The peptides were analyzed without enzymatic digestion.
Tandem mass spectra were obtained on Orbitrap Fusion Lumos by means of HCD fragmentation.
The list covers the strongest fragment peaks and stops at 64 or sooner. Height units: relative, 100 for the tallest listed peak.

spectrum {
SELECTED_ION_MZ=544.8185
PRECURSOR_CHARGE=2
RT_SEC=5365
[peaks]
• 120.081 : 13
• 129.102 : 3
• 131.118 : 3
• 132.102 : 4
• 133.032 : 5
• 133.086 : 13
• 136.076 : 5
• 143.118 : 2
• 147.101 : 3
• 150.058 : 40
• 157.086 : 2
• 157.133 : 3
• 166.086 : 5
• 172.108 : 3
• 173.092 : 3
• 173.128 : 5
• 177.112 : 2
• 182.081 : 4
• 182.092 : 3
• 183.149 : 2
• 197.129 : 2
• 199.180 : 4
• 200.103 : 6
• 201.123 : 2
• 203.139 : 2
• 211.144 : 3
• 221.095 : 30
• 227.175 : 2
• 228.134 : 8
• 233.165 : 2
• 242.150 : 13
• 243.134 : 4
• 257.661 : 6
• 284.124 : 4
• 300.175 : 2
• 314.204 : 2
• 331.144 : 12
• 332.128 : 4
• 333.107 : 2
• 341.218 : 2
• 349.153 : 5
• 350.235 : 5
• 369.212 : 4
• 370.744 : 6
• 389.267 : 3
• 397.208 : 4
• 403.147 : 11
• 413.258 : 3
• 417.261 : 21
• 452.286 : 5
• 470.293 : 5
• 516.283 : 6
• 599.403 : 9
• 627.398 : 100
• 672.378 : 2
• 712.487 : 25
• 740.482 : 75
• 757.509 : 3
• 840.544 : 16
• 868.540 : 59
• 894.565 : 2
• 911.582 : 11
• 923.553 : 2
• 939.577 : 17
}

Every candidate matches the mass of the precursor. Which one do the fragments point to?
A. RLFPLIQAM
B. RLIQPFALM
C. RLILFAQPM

Choice A, RLFPLIQAM.

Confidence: 0.99
Marked peaks: b5 = 627.398, b6 = 740.482, b7 = 868.540, y1 = 150.058, y2 = 221.095, a6 = 712.487, b3 = 417.261, b8 = 939.577, a7 = 840.544, int IQ = 242.150, imm(F) = 120.081, y3-H2O = 331.144, a8 = 911.582, a5 = 599.403, int QA = 200.103, b4^2+ = 257.661, b6^2+ = 370.744, y3 = 349.153, b8^2+ = 470.293, int PLIQ = 452.286, y3-NH3 = 332.128, int LI-CO = 199.180, a3 = 389.267, int QA-CO = 172.108, int PL = 211.144, int LI = 227.175, b5^2+ = 314.204, y6 = 672.378, int PL-CO = 183.149